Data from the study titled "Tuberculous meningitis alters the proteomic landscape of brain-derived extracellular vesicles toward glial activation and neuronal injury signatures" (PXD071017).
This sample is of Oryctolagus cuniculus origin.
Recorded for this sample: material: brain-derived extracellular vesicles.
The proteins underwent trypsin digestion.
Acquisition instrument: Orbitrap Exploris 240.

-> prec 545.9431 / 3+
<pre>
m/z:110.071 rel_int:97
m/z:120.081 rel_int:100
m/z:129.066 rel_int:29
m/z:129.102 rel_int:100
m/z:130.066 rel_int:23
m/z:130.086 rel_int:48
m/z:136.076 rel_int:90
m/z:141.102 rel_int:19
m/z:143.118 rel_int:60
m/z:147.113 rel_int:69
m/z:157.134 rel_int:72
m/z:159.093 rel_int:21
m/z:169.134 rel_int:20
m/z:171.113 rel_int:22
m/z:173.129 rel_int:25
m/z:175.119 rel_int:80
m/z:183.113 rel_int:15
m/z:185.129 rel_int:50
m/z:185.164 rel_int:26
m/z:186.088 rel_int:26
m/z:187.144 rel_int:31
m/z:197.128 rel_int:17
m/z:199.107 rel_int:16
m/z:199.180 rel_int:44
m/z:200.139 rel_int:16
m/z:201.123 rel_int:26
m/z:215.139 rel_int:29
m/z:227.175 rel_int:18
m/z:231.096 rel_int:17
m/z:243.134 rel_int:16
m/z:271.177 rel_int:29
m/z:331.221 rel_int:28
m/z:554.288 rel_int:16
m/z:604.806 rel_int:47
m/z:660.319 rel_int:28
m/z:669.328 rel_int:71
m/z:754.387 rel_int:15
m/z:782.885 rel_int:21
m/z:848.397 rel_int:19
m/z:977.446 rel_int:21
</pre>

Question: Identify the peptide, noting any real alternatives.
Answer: AGGIETIANEFSDRR (0.99)

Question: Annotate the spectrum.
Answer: 120.081 (immonium F), 129.066 (b2), 175.119 (y1), 186.088 (b3), 331.221 (y2), 554.288 (y9^2), 604.806 (y10^2), 660.319 (y11-H2O^2), 669.328 (y11^2), 754.387 (y13^2), 782.885 (y14^2), 977.446 (y8-NH3)

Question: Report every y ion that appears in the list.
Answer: y1, y2, y9, y10, y11, y13 and y14.

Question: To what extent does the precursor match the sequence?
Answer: The computed m/z is 545.9410; the error is therefore +3.8 ppm.

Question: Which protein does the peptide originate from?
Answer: Heat shock protein 105 kDa (HSPH1, A0A5F9CER0), residues 20 to 34.